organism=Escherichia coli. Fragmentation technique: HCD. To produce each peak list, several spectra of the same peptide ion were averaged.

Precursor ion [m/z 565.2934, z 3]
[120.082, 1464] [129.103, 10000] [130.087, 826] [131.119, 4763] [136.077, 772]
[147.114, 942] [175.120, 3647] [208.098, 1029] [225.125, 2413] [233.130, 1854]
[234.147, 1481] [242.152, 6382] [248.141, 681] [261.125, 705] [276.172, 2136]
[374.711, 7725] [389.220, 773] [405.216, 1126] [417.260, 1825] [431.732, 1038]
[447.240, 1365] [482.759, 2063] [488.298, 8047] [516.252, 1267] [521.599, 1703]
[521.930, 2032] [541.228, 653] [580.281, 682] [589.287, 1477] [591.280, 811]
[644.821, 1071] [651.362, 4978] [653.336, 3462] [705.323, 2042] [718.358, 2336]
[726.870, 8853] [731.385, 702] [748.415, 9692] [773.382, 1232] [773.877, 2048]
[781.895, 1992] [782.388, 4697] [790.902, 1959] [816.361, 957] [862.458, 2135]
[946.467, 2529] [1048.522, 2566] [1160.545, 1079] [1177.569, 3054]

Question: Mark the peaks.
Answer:
175.12 → y1
417.26 → y3
488.30 → y4
651.36 → y5
748.42 → y6
374.71 → y6²⁺
862.46 → y7
431.73 → y7²⁺
1048.52 → y9
1177.57 → y10
589.29 → y10²⁺
653.34 → y11²⁺
726.87 → y12²⁺
790.90 → y13²⁺
242.15 → b2
389.22 → b3
946.47 → b8
731.39 → y6-NH3
516.25 → y9-NH3²⁺
1160.55 → y10-NH3
580.28 → y10-H2O²⁺
644.82 → y11-NH3²⁺
718.36 → y12-NH3²⁺
781.90 → y13-H2O²⁺
782.39 → y13-NH3²⁺
225.13 → b2-NH3
233.13 → internal-PY-CO
261.13 → internal-PY
276.17 → internal-FK
405.22 → internal-FKE
120.08 → imm. F
136.08 → imm. Y

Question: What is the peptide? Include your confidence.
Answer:
#1 IQFKEGENPYANKR, probability 99%